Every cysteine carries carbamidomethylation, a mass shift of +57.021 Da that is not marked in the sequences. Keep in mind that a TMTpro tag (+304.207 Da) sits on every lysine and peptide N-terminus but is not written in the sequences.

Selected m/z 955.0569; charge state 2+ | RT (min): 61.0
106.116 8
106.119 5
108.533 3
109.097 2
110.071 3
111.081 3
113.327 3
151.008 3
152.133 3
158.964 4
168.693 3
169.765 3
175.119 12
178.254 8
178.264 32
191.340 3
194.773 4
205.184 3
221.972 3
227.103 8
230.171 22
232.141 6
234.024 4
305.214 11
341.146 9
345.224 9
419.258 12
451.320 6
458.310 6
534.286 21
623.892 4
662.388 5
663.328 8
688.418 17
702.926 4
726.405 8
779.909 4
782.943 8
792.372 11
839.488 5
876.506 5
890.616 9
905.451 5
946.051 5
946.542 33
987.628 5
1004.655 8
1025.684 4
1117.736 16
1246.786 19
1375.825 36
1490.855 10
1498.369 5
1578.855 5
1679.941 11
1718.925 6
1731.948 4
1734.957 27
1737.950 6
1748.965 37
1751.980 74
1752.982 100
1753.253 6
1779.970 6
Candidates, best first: {"NDEELNKLLGR": "99%"}
Mods: only the fixed ones
Precursor error: +3.5 ppm
Share of listed intensity explained: 38%
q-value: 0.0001
Neutral mass: 1908.099 Da
Residues whose order the peaks leave open: none
What each peak is: 1375.825 (y9); 946.542 (precursor-NH3++); 534.286 (b2); 1246.786 (y8); 688.418 (y9++); 1117.736 (y7); 175.119 (y1); 419.258 (b1); 305.214 (intact tag); 792.372 (b4); 1490.855 (y10); 890.616 (y5); 345.224 (y3); 726.405 (b7++); 782.943 (b8++); 663.328 (b3); 1004.655 (y6); 232.141 (y2); 458.310 (y4); 946.051 (precursor-H2O++); 987.628 (y6-NH3); 839.488 (b9++); 905.451 (b5); 623.892 (y8++)

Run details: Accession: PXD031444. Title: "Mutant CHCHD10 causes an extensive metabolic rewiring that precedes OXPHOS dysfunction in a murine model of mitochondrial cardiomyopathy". Material from Mus musculus was analysed. The sample: material: heart. The digestion used trypsin. Setup: Orbitrap Fusion Lumos, HCD.